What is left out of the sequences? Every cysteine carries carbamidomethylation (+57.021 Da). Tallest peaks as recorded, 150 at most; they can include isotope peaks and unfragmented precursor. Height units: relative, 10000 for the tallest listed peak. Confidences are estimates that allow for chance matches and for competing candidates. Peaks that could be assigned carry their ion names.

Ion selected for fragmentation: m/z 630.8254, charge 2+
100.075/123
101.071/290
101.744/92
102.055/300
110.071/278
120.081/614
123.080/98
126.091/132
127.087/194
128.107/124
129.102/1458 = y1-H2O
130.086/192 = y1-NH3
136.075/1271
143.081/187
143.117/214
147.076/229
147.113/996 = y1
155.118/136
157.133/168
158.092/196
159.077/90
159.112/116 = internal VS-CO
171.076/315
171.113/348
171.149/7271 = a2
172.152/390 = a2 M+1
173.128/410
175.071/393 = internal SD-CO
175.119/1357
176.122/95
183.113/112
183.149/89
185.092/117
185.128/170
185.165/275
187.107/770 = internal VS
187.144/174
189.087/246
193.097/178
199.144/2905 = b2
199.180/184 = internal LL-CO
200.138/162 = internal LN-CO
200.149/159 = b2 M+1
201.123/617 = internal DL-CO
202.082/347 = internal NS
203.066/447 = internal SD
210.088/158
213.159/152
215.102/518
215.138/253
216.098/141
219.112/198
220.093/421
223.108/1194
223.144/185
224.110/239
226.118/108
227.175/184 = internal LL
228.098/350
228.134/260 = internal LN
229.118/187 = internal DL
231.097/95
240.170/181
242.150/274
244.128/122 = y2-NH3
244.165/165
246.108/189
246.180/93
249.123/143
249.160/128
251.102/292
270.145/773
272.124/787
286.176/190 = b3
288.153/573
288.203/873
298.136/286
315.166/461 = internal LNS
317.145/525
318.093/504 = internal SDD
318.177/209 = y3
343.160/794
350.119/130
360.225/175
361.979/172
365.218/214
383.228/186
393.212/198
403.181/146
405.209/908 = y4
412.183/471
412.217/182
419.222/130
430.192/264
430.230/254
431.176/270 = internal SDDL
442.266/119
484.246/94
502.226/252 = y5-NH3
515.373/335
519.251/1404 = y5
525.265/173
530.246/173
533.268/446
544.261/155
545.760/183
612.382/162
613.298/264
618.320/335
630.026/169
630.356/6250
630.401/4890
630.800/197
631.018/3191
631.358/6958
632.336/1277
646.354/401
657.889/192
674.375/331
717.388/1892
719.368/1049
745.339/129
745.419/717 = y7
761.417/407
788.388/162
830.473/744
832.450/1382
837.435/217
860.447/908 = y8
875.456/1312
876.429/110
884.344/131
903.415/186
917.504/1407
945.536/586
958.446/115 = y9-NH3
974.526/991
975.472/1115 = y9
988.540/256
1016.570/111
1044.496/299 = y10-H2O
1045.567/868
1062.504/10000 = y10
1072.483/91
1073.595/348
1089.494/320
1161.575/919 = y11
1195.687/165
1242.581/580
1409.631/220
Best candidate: VVSDDLLNSGNK [99%]
Elemental formula: C52H89N15O21; Mass error: +0.4 ppm; Explained intensity: 37%; Observed mass: 1259.636 Da; Stretches of unproven order: G10-N11

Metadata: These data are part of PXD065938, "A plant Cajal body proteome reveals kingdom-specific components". Species sampled: Nicotiana benthamiana. Sample details: material: leaf nuclear fractions and isolated Cajal bodies; extract: fluorescence-activated sorted nuclei and particles, crosslink reversed; method: label-free, Orbitrap Exploris 480, top20 HCD; pooled peak list. Proteins were digested with trypsin. Peaks come from MaxQuant's processed lists, in which most multiply charged fragments are given as 1+.